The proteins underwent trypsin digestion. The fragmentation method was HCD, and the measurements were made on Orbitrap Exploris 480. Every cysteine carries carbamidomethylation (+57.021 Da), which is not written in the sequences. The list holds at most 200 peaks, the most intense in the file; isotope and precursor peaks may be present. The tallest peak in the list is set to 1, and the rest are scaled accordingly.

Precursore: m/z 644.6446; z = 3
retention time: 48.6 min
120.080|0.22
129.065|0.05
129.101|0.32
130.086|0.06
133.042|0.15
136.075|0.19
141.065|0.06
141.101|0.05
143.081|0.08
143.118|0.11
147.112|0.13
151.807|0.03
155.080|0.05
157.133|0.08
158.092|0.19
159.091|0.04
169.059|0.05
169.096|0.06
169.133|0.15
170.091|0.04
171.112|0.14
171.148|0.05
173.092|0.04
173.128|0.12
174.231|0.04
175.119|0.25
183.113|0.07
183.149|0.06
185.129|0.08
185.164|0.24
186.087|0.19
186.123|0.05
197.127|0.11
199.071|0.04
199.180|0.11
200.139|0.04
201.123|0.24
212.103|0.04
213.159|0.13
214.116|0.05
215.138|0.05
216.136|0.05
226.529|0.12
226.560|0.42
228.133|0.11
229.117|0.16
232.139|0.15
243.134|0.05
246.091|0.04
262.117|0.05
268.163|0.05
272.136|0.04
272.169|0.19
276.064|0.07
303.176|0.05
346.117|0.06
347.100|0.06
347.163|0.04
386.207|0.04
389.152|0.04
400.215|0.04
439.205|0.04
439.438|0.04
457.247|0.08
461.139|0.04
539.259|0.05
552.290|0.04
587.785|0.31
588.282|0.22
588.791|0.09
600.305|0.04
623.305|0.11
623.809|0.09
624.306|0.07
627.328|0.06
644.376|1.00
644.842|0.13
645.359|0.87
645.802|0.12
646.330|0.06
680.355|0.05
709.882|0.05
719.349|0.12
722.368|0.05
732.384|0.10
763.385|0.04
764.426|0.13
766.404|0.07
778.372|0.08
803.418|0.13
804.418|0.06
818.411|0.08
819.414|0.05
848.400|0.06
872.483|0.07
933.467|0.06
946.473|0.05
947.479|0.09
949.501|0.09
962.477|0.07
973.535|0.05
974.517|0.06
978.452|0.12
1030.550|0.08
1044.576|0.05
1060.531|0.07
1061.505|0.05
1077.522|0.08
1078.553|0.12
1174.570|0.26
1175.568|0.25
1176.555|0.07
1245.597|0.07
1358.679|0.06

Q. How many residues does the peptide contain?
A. 18 residues.

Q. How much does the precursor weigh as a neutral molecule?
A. Taking the proton mass 1.00728 off the m/z and then multiplying by 3 gives 1930.912 Da.

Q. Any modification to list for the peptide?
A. No modifications to list.

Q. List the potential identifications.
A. NACDILAPVAESTKDDGR
Conf.: 99%

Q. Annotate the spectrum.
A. 587.785 -> y(11) 2+ | 1174.570 -> y(11) | 1175.568 -> y(11) isotope | 175.119 -> y(1) | 588.282 -> y(11) 2+ isotope | 158.092 -> a(2) | 186.087 -> b(2) | 133.042 -> C(cam) immonium | 232.139 -> y(2) | 978.452 -> y(9) | 623.305 -> y(12) 2+ | 623.809 -> y(12) 2+ isotope | 1077.522 -> y(10) | 778.372 -> y(7) | 624.306 -> y(12) 2+ 2nd isotope | 1245.597 -> y(12) | 346.117 -> b(3) | 347.100 -> int. ACD | 1358.679 -> y(13) | 539.259 -> y(10) 2+ | 268.163 -> int. APV | 169.059 -> b(2)-NH3 | 347.163 -> y(3) | 461.139 -> b(4)

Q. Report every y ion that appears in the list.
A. y1, y2, y3, y7, y9, y10, y11, y12 and y13.

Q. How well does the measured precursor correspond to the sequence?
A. theoretical_mz=644.6424; error=+3.4 ppm.

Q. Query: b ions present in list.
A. b2, b3 and b4.